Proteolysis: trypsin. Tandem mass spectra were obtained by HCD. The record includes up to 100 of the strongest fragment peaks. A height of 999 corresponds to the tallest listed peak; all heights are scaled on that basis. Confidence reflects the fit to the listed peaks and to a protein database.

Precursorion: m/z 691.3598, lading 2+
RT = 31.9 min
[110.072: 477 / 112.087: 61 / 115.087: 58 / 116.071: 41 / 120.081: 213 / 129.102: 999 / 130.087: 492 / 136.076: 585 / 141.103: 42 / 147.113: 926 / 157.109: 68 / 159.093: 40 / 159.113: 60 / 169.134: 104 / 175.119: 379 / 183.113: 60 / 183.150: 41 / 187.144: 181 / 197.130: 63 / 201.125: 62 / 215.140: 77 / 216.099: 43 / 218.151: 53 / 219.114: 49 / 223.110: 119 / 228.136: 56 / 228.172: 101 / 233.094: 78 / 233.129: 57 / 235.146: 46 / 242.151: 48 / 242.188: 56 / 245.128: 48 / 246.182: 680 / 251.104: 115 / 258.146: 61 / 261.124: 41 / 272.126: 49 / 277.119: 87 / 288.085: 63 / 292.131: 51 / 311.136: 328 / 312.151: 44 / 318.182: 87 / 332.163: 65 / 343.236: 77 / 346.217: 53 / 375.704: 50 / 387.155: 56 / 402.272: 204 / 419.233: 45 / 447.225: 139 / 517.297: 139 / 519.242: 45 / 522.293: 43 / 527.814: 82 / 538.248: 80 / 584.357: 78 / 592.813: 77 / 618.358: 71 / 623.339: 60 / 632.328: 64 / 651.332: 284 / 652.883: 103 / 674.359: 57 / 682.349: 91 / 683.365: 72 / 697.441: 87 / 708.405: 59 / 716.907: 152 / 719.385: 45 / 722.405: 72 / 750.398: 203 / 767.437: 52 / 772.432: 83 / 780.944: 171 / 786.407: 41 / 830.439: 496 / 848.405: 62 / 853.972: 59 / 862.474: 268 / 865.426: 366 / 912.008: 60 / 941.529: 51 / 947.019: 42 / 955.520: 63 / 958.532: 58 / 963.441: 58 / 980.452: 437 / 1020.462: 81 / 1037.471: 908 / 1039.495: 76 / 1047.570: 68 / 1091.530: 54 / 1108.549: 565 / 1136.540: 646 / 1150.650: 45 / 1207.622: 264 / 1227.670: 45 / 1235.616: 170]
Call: RYAM(ox)LVDDGVVK
Estimated confidence: 99%
Runners-up: -
Mods: oxidation on M4
Elemental formula: C60H100N16O19S
Matched intensity: 58%
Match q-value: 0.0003
Annotated peaks:
mz,ion
112.087,Imm-R-NH3
129.102,y1-H2O
130.087,y1-NH3
136.076,Imm-Y
147.113,y1
228.172,y2-H2O
246.182,y2
272.126,int DGV
288.085,int DDG
332.163,int AM(ox)L
375.704,b6++
387.155,int VDDG
402.272,y4
517.297,y5
519.242,b9++
538.248,b4
623.339,a5
632.328,y6
651.332,b5
682.349,p-H2O++
722.405,a6
750.398,b6
848.405,b7-NH3
865.426,b7
963.441,b8-NH3
980.452,b8
1020.462,b9-NH3
1037.471,b9
1108.549,a10
1136.540,b10
1207.622,y11-H2O
1235.616,b11